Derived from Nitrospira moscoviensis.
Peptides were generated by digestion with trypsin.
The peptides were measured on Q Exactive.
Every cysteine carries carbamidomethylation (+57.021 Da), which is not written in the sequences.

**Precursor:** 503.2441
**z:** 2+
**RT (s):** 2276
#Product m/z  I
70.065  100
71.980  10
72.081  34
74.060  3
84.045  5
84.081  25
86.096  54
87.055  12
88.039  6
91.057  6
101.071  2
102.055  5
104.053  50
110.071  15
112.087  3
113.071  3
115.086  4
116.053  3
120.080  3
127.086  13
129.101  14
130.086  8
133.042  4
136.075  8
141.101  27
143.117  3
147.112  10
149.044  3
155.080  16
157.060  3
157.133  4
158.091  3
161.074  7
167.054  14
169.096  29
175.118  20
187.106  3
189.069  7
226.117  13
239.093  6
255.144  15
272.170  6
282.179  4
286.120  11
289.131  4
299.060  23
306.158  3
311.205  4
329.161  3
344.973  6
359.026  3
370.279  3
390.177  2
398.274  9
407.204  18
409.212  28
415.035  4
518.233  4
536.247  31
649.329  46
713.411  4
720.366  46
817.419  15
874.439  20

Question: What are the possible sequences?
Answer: MGPALETMR (0.99)

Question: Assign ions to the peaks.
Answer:
* 70.065 = imm P
* 74.060 = imm T
* 84.045 = imm E-H2O
* 86.096 = imm L/I
* 102.055 = imm E
* 104.053 = imm M
* 112.087 = imm R-NH3
* 127.086 = internal GP-CO
* 141.101 = internal PA-CO
* 155.080 = internal GP
* 158.091 = y_1-NH3
* 161.074 = a_2
* 169.096 = internal PA
* 175.118 = y_1
* 189.069 = b_2
* 226.117 = internal GPA
* 282.179 = internal PAL
* 286.120 = b_3
* 289.131 = y_2-NH3
* 306.158 = y_2
* 390.177 = y_3-NH3
* 407.204 = y_3
* 409.212 = y_7 2+
* 518.233 = y_4-H2O
* 536.247 = y_4
* 649.329 = y_5
* 720.366 = y_6
* 817.419 = y_7
* 874.439 = y_8